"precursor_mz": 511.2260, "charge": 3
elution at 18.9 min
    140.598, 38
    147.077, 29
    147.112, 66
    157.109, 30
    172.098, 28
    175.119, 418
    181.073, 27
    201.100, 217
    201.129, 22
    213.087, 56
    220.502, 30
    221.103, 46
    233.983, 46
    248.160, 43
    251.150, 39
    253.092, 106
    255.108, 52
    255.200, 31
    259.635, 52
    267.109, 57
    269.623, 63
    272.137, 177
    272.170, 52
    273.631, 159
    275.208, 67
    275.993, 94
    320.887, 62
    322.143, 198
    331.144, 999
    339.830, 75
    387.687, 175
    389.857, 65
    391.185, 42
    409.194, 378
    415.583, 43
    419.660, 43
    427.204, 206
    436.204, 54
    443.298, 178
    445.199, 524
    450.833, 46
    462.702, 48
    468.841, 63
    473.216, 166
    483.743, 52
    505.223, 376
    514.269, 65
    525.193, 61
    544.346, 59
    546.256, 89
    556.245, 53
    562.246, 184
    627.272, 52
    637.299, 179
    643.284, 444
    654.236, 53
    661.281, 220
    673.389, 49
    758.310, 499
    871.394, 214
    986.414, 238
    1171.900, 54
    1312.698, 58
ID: DRHHDLDSEHDR
Estimated confidence: 99%
Competing matches: -
Chemical formula: C60H90N24O24; Calculated monoisotopic mass: 1530.6560 Da; Precursor error: +0.1 ppm; Explained intensity: 70%; Cleavages seen: 9 of 11; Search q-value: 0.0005; Precursor neutral mass: 1530.656 Da
Ion assignments: 157.109 -> y1-H2O+ | 175.119 -> y1+ | 253.092 -> int HD | 255.108 -> b2-NH3+ | 269.623 -> y4-H2O++ | 272.137 -> b2+ | 273.631 -> b4++ | 322.143 -> y5++ | 331.144 -> b5++ | 387.687 -> b6++ | 391.185 -> b3-H2O+ | 409.194 -> b3+ | 427.204 -> y3+ | 436.204 -> y7++ | 445.199 -> b7++ | 505.223 -> p-H2O+++ | 546.256 -> b4+ | 556.245 -> y4+ | 562.246 -> y9++ | 643.284 -> y5+ | 661.281 -> b5+ | 758.310 -> y6+ | 871.394 -> y7+ | 986.414 -> y8+
Looks chimeric with: HEEEETTETPAKK, charge 3, m/z 510.24; its peaks: 147.112 -> y1+ | 267.109 -> b2+ | 275.208 -> y2+ | 443.298 -> y4+ | 525.193 -> b4+ | 544.346 -> y5+ | 654.236 -> b5+ | 673.389 -> y6+

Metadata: Species sampled: Arabidopsis thaliana. Proteins were proteolysed with trypsin.